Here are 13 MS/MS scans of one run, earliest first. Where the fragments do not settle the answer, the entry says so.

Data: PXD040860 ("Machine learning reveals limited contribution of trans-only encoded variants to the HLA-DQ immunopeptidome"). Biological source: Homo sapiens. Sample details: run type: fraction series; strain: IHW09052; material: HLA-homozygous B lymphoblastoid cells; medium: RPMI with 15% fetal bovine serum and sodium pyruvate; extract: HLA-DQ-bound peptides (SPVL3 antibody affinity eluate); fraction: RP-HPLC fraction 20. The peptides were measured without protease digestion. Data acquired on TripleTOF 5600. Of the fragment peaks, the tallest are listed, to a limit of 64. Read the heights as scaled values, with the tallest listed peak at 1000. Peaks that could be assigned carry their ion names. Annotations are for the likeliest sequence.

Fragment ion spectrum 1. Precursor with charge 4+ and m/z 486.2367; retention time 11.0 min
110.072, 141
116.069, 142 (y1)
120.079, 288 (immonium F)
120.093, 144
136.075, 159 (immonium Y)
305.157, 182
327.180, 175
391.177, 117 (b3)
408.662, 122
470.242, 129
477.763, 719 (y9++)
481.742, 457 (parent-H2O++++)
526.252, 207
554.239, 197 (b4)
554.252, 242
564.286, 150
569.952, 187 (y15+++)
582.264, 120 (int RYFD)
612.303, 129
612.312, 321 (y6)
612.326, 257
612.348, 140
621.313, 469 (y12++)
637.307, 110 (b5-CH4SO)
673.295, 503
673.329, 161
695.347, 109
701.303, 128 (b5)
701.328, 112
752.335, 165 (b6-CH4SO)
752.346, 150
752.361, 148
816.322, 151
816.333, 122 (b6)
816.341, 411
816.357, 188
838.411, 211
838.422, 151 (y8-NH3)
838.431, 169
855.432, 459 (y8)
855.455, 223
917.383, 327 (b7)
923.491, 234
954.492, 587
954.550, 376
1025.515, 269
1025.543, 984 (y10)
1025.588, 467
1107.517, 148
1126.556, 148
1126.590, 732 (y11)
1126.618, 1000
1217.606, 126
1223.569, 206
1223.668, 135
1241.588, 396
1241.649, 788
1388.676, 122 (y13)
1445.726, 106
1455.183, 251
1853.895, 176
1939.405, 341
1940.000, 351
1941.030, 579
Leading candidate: SM(+15.99)RYFDTAVSRPGRGEP
Chance of being right: 99%
Molecular formula: C82H128N26O27S | Calculated monoisotopic mass: 1940.9163 Da | Observed mass: 1940.918 Da | Order not shown by the fragments: S1-M2, S10-R11, P12-E16

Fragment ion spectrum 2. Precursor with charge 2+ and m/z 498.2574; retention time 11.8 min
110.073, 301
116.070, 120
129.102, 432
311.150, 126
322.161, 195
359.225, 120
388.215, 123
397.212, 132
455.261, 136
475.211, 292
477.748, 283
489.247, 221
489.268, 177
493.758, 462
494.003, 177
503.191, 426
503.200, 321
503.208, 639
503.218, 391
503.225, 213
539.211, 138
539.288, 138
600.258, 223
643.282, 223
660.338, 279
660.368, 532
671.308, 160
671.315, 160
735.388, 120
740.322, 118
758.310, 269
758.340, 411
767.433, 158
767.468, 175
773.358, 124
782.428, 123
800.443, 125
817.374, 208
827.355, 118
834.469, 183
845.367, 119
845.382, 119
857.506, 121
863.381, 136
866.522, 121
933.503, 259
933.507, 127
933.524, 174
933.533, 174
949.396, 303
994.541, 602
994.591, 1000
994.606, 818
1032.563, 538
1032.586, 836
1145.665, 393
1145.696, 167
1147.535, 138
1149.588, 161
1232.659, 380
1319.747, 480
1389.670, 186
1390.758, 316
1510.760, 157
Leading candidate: none found
Observed mass: 994.500 Da

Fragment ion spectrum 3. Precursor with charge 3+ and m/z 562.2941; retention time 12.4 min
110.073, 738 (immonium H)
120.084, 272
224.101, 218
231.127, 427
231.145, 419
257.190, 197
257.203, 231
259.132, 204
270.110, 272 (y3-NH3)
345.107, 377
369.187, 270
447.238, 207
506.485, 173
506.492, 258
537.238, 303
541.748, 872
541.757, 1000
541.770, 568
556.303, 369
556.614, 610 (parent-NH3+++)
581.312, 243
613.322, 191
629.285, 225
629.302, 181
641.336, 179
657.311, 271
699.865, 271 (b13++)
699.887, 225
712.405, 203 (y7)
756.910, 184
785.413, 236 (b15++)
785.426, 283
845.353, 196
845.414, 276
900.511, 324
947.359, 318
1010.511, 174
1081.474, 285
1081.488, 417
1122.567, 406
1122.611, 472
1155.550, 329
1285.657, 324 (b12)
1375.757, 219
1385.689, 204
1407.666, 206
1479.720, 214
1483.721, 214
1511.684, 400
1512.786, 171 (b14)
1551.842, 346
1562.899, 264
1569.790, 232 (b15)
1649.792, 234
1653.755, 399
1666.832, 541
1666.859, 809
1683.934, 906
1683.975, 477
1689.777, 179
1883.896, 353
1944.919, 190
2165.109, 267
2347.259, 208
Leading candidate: SPSTHYTAKIQALNGP
Chance of being right: 90%
Molecular formula: C74H117N21O24 | Calculated monoisotopic mass: 1683.8580 Da | Observed mass: 1683.860 Da | Order not shown by the fragments: S1-K9, I10-A12

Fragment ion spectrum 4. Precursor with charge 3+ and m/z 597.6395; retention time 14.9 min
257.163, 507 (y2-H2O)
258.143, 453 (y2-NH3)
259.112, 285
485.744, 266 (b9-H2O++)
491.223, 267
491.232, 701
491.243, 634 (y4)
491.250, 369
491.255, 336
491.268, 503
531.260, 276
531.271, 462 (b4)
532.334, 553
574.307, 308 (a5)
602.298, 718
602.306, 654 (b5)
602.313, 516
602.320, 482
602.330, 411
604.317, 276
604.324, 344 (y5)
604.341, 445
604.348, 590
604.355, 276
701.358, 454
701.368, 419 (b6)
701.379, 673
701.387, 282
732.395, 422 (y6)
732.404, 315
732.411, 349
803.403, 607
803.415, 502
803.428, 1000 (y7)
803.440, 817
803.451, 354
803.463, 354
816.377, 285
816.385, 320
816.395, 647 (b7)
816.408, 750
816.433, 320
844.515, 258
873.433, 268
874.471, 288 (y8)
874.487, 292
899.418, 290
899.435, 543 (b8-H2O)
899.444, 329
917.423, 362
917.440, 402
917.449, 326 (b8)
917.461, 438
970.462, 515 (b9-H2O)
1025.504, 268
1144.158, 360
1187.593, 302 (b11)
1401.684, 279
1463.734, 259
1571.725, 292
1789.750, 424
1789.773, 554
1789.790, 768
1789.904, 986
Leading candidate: RSWTAVDTAAQISEQK
Chance of being right: 99%
Molecular formula: C76H123N23O27 | Calculated monoisotopic mass: 1789.8959 Da | Observed mass: 1789.897 Da | Order not shown by the fragments: R1-T4, S13-K16

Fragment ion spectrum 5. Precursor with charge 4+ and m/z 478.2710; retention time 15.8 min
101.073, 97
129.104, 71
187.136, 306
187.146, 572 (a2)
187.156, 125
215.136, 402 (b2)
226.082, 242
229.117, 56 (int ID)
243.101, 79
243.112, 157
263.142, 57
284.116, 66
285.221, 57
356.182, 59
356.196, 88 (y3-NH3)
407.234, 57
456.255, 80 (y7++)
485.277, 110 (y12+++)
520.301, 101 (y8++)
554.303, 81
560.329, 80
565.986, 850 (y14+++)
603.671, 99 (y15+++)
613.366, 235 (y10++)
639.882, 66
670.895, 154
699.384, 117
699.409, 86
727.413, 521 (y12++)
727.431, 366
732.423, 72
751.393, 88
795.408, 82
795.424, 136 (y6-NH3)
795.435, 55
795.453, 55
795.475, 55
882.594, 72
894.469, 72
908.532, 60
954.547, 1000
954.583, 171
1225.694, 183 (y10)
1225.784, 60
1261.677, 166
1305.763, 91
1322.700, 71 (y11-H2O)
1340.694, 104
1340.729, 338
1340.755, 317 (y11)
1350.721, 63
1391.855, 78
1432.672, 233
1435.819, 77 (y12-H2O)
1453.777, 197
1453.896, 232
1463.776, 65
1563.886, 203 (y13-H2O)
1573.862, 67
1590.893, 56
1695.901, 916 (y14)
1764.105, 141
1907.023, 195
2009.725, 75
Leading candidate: TLNQIDSVKVWPRRPT
Chance of being right: 90%
Molecular formula: C85H140N26O24 | Calculated monoisotopic mass: 1909.0534 Da | Observed mass: 1909.055 Da | Order not shown by the fragments: N3-Q4, S7-V8, V10-T16

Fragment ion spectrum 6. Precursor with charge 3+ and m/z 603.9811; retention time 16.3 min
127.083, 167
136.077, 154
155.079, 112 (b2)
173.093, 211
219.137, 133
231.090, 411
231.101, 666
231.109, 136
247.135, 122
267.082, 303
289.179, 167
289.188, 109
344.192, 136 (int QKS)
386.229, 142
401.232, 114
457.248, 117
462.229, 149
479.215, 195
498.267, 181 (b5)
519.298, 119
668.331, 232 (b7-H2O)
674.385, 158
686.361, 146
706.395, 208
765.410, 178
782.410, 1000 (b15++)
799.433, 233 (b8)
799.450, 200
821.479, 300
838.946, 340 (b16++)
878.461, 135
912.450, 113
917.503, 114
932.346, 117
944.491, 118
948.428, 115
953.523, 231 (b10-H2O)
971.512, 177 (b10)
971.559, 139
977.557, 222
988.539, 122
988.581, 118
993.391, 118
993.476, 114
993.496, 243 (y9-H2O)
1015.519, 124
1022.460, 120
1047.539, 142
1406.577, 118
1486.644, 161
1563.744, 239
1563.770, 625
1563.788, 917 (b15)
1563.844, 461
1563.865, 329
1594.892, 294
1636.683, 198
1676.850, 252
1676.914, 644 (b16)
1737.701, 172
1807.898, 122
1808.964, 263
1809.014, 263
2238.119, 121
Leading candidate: GPQKSSTITAKFTTDLD
Chance of being right: 90%
Molecular formula: C78H128N20O29 | Calculated monoisotopic mass: 1808.9156 Da | Observed mass: 1808.921 Da | Order not shown by the fragments: G1-P2, Q3-S5, S6-I8, T9-A10, K11-D15

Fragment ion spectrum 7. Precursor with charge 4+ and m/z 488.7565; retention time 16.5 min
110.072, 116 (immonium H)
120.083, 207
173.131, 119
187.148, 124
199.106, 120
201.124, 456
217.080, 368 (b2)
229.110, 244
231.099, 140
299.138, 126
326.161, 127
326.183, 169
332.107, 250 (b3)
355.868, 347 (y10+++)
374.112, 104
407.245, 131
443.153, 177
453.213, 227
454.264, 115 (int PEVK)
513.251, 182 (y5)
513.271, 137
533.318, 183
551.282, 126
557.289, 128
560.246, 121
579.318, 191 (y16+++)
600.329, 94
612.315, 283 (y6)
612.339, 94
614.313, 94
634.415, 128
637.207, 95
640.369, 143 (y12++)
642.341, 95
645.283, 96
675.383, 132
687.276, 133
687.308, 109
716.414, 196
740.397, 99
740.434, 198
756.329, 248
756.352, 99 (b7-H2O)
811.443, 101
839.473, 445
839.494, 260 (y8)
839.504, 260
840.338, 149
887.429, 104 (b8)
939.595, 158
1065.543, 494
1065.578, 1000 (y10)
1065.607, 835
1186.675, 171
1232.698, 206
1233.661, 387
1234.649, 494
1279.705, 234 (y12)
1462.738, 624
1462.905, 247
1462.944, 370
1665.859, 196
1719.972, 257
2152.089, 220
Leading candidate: SEDEVLTIPEVKVHSGRG
Chance of being right: 90%
Molecular formula: C83H138N24O30 | Calculated monoisotopic mass: 1951.0011 Da | Observed mass: 1950.997 Da | Order not shown by the fragments: S1-E2, E4-L6, T7-I8, P9-E10, V11-K12, H14-G18

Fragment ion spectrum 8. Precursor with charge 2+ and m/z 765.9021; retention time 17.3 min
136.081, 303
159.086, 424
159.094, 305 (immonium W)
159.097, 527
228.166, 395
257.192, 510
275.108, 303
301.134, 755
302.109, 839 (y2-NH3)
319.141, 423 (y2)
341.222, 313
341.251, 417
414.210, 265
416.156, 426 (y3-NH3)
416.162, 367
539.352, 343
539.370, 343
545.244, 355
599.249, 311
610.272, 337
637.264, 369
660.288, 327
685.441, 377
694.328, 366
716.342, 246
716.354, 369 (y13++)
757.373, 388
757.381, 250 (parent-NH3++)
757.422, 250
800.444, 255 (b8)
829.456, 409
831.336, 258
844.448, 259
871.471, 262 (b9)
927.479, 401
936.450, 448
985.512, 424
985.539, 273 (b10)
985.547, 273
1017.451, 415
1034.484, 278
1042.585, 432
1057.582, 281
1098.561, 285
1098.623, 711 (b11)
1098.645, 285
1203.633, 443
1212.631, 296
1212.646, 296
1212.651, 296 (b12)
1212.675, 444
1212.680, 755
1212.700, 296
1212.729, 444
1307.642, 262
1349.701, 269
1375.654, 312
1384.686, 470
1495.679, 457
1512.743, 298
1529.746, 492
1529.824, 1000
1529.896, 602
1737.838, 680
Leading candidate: VAVVKTSDANINWN
Chance of being right: 90%
Molecular formula: C67H107N19O22 | Calculated monoisotopic mass: 1529.7838 Da | Observed mass: 1529.790 Da | Order not shown by the fragments: A2-D8, W13-N14

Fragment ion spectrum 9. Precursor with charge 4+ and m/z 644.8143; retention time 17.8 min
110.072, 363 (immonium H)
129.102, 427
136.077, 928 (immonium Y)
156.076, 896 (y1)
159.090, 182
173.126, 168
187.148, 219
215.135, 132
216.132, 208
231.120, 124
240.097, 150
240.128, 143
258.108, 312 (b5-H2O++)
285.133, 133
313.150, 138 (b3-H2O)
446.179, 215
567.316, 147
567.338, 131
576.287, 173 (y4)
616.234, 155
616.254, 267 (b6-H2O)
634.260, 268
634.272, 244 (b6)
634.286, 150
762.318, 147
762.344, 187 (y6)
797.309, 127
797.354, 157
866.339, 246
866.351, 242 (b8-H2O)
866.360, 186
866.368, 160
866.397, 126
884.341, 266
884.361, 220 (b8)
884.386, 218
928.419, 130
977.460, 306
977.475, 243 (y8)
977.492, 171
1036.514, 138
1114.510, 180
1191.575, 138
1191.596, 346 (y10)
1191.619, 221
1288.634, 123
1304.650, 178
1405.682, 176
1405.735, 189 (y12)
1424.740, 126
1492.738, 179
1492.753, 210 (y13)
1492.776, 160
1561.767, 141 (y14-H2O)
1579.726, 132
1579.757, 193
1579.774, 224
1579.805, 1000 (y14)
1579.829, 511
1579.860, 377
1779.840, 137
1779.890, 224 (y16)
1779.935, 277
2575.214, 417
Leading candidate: DSKDSTYSLSSTLTLSKADYEKH
Chance of being right: 99%
Molecular formula: C110H174N28O43 | Calculated monoisotopic mass: 2575.2290 Da | Observed mass: 2575.228 Da | Order not shown by the fragments: D1-T6, T12-L13, T14-L15, S16-K17, A18-D19, Y20-K22

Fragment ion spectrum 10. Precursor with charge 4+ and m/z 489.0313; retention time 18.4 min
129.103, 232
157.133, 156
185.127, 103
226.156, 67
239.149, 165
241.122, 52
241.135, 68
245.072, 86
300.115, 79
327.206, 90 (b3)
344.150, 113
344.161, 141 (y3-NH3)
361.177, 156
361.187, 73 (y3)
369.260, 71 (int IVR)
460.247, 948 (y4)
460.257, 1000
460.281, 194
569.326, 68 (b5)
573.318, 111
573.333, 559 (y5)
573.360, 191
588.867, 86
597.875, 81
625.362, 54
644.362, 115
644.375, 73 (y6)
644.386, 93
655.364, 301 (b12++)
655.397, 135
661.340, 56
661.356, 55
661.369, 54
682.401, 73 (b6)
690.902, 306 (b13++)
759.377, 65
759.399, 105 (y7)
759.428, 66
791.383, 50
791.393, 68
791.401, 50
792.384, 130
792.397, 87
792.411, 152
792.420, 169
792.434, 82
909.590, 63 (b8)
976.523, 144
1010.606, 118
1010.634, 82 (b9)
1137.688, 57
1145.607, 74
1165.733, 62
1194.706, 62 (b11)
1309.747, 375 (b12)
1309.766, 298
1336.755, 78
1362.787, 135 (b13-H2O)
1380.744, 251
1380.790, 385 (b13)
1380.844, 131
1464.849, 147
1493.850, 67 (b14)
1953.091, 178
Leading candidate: TPKLEIKVTPSDAIVREG
Chance of being right: 99%
Molecular formula: C86H149N23O28 | Calculated monoisotopic mass: 1952.0942 Da | Observed mass: 1952.096 Da | Order not shown by the fragments: T1-K3, L4-E5, K7-V8, P10-S11, R16-G18

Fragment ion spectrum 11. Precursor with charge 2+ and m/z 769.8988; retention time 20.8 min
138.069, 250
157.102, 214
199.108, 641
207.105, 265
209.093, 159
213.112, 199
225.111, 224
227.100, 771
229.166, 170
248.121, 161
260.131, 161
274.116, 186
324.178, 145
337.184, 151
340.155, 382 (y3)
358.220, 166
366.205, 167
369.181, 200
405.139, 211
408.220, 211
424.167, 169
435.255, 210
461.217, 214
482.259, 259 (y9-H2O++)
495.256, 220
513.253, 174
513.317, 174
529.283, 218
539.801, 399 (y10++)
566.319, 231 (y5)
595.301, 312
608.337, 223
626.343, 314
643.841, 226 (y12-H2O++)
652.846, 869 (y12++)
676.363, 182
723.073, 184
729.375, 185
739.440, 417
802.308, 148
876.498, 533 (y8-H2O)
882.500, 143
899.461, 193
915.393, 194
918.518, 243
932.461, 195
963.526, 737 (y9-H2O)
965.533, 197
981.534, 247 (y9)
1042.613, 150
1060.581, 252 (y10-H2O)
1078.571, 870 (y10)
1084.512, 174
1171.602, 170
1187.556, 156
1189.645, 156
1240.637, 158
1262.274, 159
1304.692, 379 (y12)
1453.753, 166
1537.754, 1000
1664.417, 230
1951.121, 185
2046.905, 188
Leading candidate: YAPEPSTVQILHSP
Chance of being right: 90%
Molecular formula: C70H107N17O22 | Calculated monoisotopic mass: 1537.7777 Da | Observed mass: 1537.783 Da | Order not shown by the fragments: Y1-A2, P3-E4, S6-Q9, H12-P14

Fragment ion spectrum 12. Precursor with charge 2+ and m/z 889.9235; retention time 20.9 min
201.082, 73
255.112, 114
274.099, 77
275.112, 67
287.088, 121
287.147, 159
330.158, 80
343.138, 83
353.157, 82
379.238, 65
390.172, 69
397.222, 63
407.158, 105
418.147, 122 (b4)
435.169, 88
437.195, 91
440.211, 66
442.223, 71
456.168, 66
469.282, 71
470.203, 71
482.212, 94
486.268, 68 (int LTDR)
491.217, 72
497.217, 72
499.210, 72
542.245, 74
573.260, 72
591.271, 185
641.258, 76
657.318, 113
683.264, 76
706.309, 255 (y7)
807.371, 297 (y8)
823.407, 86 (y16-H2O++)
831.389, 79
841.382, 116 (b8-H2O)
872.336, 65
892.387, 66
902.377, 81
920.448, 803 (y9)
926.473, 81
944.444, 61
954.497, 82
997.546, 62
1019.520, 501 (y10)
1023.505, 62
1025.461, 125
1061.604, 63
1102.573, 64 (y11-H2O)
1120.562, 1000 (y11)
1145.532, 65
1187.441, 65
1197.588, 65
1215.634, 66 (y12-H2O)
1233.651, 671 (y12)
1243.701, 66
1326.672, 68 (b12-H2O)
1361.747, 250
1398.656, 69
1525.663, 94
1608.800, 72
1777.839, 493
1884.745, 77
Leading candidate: DGNMQLTVLTDRSQGGS
Chance of being right: 90%
Molecular formula: C70H119N23O29S | Calculated monoisotopic mass: 1777.8265 Da | Observed mass: 1777.832 Da | Order not shown by the fragments: D1-M4, D11-S17

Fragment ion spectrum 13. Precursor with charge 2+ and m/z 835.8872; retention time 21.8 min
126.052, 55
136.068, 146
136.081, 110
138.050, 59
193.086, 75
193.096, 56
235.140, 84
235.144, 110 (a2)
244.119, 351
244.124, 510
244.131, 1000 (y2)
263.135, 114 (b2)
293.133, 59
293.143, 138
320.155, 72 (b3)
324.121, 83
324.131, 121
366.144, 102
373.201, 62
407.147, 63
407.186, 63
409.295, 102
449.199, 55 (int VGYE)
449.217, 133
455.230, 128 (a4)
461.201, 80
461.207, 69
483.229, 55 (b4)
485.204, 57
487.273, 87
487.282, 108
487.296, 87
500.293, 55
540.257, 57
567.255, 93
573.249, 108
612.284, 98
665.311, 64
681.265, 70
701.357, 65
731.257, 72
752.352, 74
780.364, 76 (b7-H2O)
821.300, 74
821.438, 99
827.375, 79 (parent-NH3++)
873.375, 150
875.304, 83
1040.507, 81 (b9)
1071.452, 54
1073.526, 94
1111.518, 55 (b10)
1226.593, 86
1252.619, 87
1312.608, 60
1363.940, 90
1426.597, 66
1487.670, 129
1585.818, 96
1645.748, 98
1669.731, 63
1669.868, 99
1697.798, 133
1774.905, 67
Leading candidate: YVGYESVELADSNPQ
Chance of being right: 90%
Molecular formula: C73H107N17O28 | Calculated monoisotopic mass: 1669.7471 Da | Observed mass: 1669.760 Da | Order not shown by the fragments: Y1-V2, E5-L9, D11-N13, P14-Q15